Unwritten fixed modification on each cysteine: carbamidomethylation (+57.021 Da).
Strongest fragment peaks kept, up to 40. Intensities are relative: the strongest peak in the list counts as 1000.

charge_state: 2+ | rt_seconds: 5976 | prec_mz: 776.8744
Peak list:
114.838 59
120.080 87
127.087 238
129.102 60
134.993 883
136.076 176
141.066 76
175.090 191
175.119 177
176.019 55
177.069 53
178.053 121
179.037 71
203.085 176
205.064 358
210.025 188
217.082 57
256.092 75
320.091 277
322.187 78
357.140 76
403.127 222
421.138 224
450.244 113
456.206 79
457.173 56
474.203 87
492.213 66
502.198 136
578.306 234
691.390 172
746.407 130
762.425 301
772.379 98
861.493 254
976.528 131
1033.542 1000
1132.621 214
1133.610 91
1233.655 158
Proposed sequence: M(+15.99)GDTVGDVAIQQFR
Certainty: very strong
Chemical formula: C65H105N19O23S
Explained intensity: 62%
Bond coverage: 12 of 13
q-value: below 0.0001
Source protein: Mitochondrial ribosomal protein S18 (LtaPh_3623400, A0A640KWC9)
Location: 90-103
Protein's organism: Leishmania tarentolae
Measured neutral mass: 1551.734 Da
Fragment matches: 175.119 (y1); 322.187 (y2); 450.244 (y3); 578.306 (y4); 691.390 (y5); 762.425 (y6); 861.493 (y7); 976.528 (y8); 1033.542 (y9); 1132.621 (y10); 1233.655 (y11); 205.064 (b2); 320.091 (b3); 421.138 (b4); 141.066 (b2-CH4SO); 256.092 (b3-CH4SO); 357.140 (b4-CH4SO); 403.127 (b4-H2O); 456.206 (b5-CH4SO); 502.198 (b5-H2O); 177.069 (a2); 217.082 (int. DT); 120.080 (F immonium)

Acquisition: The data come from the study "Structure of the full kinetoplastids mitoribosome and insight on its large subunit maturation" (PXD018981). The study's record names Leishmania tarentolae and Trypanosoma cruzi cruzi. The digestion used trypsin. For these measurements the instrument was Q Exactive and fragmentation was done by HCD.